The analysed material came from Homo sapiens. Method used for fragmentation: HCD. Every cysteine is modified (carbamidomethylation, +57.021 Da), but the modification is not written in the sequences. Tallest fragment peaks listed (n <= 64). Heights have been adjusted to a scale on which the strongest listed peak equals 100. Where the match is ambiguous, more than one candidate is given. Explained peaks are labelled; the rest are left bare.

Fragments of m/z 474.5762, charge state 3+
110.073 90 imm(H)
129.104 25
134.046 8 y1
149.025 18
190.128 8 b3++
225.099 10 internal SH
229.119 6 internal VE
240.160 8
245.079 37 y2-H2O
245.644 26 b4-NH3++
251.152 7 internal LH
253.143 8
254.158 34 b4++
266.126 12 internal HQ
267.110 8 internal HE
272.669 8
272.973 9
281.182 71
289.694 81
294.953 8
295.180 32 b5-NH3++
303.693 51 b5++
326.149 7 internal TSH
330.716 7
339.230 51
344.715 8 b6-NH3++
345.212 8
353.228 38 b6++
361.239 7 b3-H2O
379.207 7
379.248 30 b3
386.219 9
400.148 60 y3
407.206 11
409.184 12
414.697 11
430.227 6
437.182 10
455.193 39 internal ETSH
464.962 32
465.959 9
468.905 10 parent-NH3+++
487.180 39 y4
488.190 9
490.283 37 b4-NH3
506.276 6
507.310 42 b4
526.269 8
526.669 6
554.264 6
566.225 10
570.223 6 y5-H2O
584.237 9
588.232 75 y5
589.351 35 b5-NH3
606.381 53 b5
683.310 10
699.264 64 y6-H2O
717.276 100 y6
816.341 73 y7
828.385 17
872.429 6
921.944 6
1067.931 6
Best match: KLHQVVETSHED
Match probability: 0.99
Calculated monoisotopic mass: 1420.6947 Da
Mass error: +8.5 ppm
Matched intensity: 67%
Bond coverage: 8 of 11
Organism: Homo sapiens
Precursor neutral mass: 1420.707 Da
Order not fixed by the main ion series: K1-H3, H10-E11